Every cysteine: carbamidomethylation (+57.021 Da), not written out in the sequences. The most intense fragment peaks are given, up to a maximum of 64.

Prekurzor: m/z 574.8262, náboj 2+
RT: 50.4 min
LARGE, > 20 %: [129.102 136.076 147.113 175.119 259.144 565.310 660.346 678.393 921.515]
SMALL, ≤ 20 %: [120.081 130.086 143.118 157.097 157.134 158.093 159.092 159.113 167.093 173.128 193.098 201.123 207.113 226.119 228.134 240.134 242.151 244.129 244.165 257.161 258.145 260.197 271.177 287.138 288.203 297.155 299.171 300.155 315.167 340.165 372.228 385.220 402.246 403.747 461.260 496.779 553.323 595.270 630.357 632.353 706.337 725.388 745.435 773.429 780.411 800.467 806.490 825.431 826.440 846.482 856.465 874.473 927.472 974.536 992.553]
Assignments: 175.119 [y1], 288.203 [y2], 402.246 [y3], 565.310 [y4], 678.393 [y5], 806.490 [y6], 403.747 [y6++], 921.515 [y7], 461.260 [y7++], 992.553 [y8], 496.779 [y8++], 157.097 [b1], 228.134 [b2], 974.536 [b8], 158.093 [y1-NH3], 271.177 [y2-NH3], 385.220 [y3-NH3], 129.102 [a1], 315.167 [a3], 244.129 [internal DK], 136.076 [imm Y]
Peptide matches:
* (carb)-LADKLYNLR, probability 0.99
Calculated mass: 1147.6350 Da
Error: +2.5 ppm
Bonds covered: 8 of 8
From protein: Guanosine-3',5'-bis(diphosphate) 3'-pyrophosphohydrolase MESH1 (HDDC3, Q8N4P3)
Position in protein: 120-128
Species: Homo sapiens
Precursor neutral mass: 1147.638 Da

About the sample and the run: The sample was obtained from Homo sapiens. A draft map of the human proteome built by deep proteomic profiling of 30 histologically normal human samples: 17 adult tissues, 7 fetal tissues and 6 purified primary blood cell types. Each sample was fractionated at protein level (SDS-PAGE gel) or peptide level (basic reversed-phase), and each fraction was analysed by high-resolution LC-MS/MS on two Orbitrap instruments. The sample: clinical group: histologically normal; time: adult; material: natural killer cells; extract: basic reversed-phase peptide fractionation; method: basic reversed-phase fractionation, LTQ Orbitrap Elite; fraction: 17. Digestion protease: trypsin. These are HCD spectra.